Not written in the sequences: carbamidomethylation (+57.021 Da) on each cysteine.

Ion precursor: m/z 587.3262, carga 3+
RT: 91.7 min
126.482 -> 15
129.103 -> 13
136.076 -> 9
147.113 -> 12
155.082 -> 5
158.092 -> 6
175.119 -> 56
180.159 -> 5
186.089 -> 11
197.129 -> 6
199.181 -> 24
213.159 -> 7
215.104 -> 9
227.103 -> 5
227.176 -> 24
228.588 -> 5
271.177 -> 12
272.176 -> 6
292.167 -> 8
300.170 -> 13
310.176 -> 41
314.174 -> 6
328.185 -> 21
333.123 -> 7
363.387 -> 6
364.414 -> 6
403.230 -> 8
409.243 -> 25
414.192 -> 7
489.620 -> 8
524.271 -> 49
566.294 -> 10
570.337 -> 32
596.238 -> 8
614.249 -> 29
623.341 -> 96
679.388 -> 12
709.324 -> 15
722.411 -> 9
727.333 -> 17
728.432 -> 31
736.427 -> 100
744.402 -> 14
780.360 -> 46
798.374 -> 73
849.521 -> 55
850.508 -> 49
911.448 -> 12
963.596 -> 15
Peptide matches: {"AGAGGAGGDLAILLVDVYK": "very strong"}
Modifications: none; Formula: C79H130N20O25; Calculated monoisotopic mass: 1758.9516 Da; Error: +2.9 ppm; Bond coverage: 10 of 18; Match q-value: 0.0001; Measured neutral mass: 1758.957 Da; Order not fixed by the main ion series: A1-D9
Annotated peaks:
- 147.113: y1
- 310.176: y2
- 409.243: y3
- 524.271: y4
- 623.341: y5
- 736.427: y6
- 849.521: y7
- 614.249: b9
- 727.333: b10
- 798.374: b11
- 911.448: b12
- 129.103: y1-H2O
- 292.167: y2-H2O
- 679.388: y13-H2O²⁺
- 596.238: b9-H2O
- 709.324: b10-H2O
- 780.360: b11-H2O
- 186.089: GAG internal
- 199.181: IL-CO internal
- 213.159: LV internal
- 215.104: VD internal
- 227.176: IL internal
- 328.185: LVD internal
- 136.076: Y immonium

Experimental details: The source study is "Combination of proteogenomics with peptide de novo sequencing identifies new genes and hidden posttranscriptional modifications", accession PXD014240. Taxon: Sordaria macrospora. Recorded for this sample: strain: R19027 (wild type); genotype: wild type; genome: PRJNA391581; material: mycelium; time: 7 days; medium: BMM liquid medium; method: trypsin digestion, pH 8. Cleavage enzyme: trypsin.